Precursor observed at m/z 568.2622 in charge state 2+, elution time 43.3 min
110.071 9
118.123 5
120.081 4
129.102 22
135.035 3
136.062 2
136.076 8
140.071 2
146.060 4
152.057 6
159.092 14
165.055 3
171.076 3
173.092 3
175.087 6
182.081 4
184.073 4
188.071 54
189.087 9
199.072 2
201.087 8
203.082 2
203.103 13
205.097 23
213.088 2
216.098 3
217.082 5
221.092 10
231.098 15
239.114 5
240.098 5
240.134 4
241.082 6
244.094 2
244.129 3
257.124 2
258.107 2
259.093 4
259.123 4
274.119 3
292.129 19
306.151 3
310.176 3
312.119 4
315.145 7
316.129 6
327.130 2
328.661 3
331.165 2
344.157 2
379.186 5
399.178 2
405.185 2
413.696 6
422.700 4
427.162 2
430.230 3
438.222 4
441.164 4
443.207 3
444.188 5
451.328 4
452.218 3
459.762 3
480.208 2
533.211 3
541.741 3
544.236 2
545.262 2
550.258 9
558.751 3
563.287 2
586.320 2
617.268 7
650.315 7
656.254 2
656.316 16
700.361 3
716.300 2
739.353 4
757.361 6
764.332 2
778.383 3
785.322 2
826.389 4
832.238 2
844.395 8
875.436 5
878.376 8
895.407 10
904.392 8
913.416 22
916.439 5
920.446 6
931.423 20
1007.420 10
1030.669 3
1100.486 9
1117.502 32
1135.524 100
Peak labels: imm(H) at 110.07 | imm(F) at 120.08 | imm(W) at 159.09 | y1 at 205.10 | b2-H2O at 240.13 | y2-H2O at 274.12 | y2 at 292.13 | b5^2+ at 328.66 | b6^2+ at 379.19 | NFH internal at 399.18 | b7-H2O^2+ at 413.70 | b7^2+ at 422.70 | y4 at 480.21 | y5 at 617.27 | b5 at 656.32 | b6-H2O at 739.35 | b6 at 757.36 | y6 at 764.33 | b7-H2O at 826.39 | b7 at 844.40 | y7 at 878.38 | b8-H2O at 913.42 | b8 at 931.42 | y8 at 1007.42 | parent at 1135.52
Top candidate: KENFHTSSW
Conf.: near certain
Elemental formula: C51H70N14O16; Share of listed intensity explained: 42%; Bond coverage: 8 of 8; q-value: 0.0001; Protein's organism: Homo sapiens; Neutral mass: 1134.510 Da; Residues the ladder does not order: none

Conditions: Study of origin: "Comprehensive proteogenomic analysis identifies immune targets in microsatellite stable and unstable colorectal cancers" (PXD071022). The origin of the sample is Homo sapiens. Digestion protocol: none (no protease). Note that the instrument was Orbitrap Ascend.